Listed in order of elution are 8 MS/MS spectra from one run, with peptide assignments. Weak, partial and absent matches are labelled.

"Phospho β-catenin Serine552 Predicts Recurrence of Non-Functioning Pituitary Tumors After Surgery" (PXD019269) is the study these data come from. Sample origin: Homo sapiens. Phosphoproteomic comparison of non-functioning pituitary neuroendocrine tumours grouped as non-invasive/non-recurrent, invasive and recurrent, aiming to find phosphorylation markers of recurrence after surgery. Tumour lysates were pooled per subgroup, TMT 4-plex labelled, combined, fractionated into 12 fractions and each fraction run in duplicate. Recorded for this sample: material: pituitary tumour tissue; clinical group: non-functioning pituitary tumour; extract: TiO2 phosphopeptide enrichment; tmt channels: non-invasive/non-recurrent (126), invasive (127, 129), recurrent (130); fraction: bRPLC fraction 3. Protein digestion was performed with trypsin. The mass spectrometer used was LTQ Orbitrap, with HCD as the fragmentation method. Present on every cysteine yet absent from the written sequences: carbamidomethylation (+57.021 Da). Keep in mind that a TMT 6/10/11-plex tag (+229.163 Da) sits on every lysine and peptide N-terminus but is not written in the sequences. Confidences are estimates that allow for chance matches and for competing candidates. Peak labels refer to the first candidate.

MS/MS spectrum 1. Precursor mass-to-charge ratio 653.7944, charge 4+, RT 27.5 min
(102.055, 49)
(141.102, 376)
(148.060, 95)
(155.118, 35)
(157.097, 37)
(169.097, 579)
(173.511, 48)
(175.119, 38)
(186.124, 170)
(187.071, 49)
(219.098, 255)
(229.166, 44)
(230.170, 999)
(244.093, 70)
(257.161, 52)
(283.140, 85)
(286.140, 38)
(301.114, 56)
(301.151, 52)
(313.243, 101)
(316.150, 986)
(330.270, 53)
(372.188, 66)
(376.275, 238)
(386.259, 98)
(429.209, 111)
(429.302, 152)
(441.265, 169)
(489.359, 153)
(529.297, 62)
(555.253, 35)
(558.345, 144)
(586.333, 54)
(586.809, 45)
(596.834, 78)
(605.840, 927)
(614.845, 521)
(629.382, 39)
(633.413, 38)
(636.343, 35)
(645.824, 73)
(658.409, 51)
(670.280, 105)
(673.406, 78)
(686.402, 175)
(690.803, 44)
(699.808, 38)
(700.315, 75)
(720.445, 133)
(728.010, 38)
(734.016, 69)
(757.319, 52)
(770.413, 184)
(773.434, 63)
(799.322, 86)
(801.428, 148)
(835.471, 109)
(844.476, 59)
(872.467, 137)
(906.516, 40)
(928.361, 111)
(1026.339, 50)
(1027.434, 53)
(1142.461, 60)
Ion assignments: none made
Putative peptide: no reliable match

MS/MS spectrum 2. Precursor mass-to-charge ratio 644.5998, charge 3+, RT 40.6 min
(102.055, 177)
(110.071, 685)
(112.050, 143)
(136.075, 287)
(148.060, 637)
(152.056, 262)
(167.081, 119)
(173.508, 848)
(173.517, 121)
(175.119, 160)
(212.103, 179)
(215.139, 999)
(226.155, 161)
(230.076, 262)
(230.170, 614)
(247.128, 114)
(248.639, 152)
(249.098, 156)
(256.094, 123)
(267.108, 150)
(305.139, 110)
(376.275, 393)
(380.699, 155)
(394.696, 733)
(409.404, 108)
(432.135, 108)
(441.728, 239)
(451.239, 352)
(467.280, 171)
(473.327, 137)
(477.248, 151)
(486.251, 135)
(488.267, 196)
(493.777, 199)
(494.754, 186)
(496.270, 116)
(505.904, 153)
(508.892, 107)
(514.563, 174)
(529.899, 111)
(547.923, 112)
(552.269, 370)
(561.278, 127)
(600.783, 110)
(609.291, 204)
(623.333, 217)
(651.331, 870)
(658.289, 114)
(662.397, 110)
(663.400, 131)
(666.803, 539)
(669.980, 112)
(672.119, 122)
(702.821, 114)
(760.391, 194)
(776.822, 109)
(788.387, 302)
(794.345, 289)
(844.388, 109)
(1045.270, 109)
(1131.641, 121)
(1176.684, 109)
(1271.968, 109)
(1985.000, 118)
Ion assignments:
102.06: imm E
110.07: imm H
136.08: imm Y
148.06: y1
230.08: internal-DN
230.17: intact tag
247.13: y2
394.70: b5^2
432.14: internal-SDND
451.24: b6^2
488.27: b3
494.75: b7^2
552.27: b8^2
600.78: b9-NH3^2
609.29: b9^2
623.33: a4
651.33: b4
658.29: b10-NH3^2
666.80: b10^2
760.39: a5
776.82: b12-H2O^2
788.39: b5
794.35: b13-H3PO4^2
Putative peptide: GSNYHLSDNDAS[Phospho]DVE
Estimated probability: 0.99
Modifications: phosphorylation on S12; Elemental formula: C73[13C]4H116N20[15N]O35P; Calculated monoisotopic mass: 1930.7785 Da; Intensity explained: 50%

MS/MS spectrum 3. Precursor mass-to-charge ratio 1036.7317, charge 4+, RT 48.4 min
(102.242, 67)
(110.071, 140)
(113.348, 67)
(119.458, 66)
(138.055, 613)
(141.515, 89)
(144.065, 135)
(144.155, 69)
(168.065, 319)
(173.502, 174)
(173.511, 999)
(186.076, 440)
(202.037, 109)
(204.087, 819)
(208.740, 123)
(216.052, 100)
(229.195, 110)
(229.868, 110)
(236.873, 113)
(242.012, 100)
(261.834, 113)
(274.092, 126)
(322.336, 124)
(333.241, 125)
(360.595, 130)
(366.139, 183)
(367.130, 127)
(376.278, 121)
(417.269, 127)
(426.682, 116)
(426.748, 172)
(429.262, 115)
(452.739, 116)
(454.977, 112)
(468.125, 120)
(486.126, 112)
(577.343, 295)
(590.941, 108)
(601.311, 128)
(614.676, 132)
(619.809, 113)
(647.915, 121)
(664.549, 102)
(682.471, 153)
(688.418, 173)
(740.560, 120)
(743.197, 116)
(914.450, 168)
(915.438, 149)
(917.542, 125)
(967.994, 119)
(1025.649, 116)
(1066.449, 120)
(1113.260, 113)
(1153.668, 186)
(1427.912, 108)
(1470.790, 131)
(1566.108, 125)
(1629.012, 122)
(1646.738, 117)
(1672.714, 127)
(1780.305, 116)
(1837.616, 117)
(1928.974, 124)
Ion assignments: none made
Putative peptide: no reliable match

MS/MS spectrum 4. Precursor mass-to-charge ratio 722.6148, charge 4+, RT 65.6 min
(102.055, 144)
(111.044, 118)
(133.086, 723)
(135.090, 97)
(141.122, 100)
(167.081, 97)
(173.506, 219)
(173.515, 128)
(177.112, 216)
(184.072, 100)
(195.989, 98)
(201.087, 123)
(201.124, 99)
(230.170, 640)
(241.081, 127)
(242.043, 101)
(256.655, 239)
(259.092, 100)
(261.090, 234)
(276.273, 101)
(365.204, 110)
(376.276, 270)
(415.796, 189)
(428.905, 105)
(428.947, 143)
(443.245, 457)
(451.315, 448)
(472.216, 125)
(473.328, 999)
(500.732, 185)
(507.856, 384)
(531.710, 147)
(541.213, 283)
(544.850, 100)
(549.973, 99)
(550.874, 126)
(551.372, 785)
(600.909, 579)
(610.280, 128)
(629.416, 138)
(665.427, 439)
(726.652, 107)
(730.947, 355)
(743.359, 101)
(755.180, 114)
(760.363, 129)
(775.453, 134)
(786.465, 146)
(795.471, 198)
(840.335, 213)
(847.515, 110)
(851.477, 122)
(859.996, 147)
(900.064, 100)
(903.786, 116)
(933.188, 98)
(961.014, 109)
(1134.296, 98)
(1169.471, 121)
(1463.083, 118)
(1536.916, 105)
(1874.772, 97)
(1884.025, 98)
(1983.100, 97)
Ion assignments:
102.06: imm E
201.09: internal-AE
201.12: internal-SL
230.17: intact tag
241.08: internal-EE-H2O
259.09: internal-EE
261.09: internal-EM
376.28: y1
415.80: y3^2
443.25: b3-H3PO4
451.32: y4^2
473.33: y2
507.86: y5^2
551.37: y6^2
600.91: y7^2
629.42: internal-SLAK
665.43: y8^2
730.95: y9^2
786.47: y10-H2O^2
795.47: y10^2
840.34: b6
851.48: y11-NH3^2
860.00: y11^2
1169.47: b10
Putative peptide: SGS[Phospho]PSDNSGAEEMEVSLAKPK
Estimated probability: 0.85
Lower-ranked matches: S[Phospho]GSPSDNSGAEEMEVSLAKPK (0.10)
Modifications: phosphorylation on S3; Elemental formula: C110[13C]12H203N27[15N]3O45PS; Calculated monoisotopic mass: 2886.4291 Da; Intensity explained: 57%

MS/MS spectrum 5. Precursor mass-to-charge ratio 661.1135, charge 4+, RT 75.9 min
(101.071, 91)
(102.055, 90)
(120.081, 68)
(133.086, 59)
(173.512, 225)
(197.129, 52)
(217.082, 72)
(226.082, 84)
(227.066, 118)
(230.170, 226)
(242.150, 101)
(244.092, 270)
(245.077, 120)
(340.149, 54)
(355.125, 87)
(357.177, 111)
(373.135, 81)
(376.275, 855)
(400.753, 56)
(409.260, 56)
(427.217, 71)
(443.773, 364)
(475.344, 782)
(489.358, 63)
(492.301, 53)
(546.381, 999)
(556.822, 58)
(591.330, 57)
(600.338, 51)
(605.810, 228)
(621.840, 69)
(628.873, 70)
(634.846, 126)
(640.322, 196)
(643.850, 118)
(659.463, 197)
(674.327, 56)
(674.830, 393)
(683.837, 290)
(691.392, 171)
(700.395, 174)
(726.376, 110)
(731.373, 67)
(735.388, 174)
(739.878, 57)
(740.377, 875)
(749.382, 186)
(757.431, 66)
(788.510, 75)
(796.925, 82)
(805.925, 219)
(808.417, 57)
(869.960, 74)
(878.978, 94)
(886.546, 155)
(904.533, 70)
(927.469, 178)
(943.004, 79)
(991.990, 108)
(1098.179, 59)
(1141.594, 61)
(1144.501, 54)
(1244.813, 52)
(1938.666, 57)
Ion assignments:
101.07: imm Q
102.06: imm E
217.08: internal-ES
227.07: internal-DE-H2O
230.17: intact tag
242.15: internal-IQ
244.09: internal-QD
245.08: internal-DE
355.13: internal-QDE-H2O
357.18: internal-IQD
373.14: internal-QDE
376.28: y1
400.75: b3-NH3^2
409.26: b3^2
443.77: b4-H3PO4^2
475.34: y2
492.30: b5-H3PO4^2
546.38: y3
556.82: b6-H3PO4^2
600.34: b7-H3PO4^2
605.81: b6^2
640.32: b7-H2O^2
643.85: b8-H3PO4^2
659.46: y4
683.84: b8-H2O^2
700.40: b9-H3PO4^2
740.38: b9-H2O^2
749.38: b9^2
788.51: y5
796.93: b10-H2O^2
805.93: b10^2
869.96: b11^2
886.55: b4-H3PO4
927.47: b12^2
943.00: b13-H3PO4^2
991.99: b13^2
Putative peptide: KETS[Phospho]PESSLIQDEIAVK
Estimated probability: 0.95
Modifications: phosphorylation on S4; Elemental formula: C104[13C]12H197N23[15N]3O40P; Calculated monoisotopic mass: 2640.4232 Da; Intensity explained: 75%

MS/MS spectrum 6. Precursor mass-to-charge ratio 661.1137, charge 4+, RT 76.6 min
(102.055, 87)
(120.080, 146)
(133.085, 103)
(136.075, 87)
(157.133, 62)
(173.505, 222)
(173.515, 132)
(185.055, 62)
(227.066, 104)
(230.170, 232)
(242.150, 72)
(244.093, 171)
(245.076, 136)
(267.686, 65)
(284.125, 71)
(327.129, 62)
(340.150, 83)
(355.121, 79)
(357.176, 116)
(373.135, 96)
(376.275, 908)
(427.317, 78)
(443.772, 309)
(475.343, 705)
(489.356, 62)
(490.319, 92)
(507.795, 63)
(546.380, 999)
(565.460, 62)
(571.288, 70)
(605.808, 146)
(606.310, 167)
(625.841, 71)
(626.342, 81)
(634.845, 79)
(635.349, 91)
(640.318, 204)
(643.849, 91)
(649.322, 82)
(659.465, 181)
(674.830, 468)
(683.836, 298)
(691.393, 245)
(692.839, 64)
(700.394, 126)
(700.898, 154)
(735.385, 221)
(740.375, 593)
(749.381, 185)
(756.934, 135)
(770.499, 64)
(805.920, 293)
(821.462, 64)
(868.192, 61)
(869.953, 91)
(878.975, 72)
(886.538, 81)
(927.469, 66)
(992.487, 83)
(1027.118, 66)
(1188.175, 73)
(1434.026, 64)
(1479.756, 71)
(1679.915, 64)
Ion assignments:
102.06: imm E
227.07: internal-DE-H2O
230.17: intact tag
242.15: internal-IQ
244.09: internal-QD
245.08: internal-DE
355.12: internal-QDE-H2O
357.18: internal-IQD
373.14: internal-QDE
376.28: y1
443.77: b4-H3PO4^2
475.34: y2
546.38: y3
605.81: b6^2
606.31: b6^2+i
640.32: b7-H2O^2
643.85: b8-H3PO4^2
649.32: b7^2
659.47: y4
683.84: b8-H2O^2
692.84: b8^2
700.39: b9-H3PO4^2
700.90: b9-H3PO4^2+i
740.38: b9-H2O^2
749.38: b9^2
756.93: b10-H3PO4^2
770.50: y5-H2O
805.92: b10^2
869.95: b11^2
886.54: b4-H3PO4
927.47: b12^2
1479.76: b9-H2O
Putative peptide: KETS[Phospho]PESSLIQDEIAVK
Estimated probability: 0.90
Lower-ranked matches: KET[Phospho]SPESSLIQDEIAVK (0.10)
Modifications: phosphorylation on S4; Elemental formula: C104[13C]12H197N23[15N]3O40P; Calculated monoisotopic mass: 2640.4232 Da; Intensity explained: 68%

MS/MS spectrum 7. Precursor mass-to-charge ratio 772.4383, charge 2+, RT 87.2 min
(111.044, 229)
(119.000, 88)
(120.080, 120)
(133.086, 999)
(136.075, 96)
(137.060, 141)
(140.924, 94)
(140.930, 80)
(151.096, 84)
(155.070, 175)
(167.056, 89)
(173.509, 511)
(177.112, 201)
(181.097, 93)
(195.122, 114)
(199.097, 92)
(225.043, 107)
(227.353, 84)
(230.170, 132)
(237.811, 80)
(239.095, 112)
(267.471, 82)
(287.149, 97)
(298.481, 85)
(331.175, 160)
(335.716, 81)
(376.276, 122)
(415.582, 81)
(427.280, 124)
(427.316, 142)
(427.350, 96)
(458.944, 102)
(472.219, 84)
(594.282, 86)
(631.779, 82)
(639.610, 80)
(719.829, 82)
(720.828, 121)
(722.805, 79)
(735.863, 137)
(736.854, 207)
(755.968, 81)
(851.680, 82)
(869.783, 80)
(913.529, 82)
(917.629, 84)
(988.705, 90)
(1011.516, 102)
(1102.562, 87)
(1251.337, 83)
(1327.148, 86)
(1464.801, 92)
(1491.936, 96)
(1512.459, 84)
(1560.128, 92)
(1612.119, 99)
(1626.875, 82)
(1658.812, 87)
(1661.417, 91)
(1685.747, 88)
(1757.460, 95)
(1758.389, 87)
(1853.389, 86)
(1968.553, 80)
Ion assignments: none made
Putative peptide: unidentified

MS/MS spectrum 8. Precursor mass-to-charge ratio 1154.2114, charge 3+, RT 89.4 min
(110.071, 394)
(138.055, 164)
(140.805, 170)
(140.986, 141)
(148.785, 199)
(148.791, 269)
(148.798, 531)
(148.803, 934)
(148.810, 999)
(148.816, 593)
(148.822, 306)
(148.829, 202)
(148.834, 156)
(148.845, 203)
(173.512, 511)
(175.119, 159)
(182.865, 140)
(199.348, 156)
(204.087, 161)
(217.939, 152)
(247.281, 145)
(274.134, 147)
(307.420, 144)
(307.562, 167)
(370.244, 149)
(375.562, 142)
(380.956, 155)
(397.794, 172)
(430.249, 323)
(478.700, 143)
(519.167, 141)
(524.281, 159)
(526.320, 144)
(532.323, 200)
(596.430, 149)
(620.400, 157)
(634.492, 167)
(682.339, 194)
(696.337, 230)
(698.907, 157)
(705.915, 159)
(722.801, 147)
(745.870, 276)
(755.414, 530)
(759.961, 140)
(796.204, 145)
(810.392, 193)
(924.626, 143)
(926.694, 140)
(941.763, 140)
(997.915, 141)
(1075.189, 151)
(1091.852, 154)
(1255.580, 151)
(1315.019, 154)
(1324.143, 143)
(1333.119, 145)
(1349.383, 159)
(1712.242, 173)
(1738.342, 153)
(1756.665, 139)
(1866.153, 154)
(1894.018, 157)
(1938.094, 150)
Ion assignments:
110.07: imm H
175.12: y1
430.25: b2
532.32: y4
696.34: b11^2
745.87: b12^2
755.41: b5
810.39: b13^2
Putative peptide: AEPLDPEADSHVEVFGDEPEQQLS[Phospho]PIFR
Estimated probability: 0.90
Modifications: phosphorylation on S24; Elemental formula: C147[13C]4H228N36[15N]O54P; Calculated monoisotopic mass: 3459.6075 Da; Intensity explained: 16%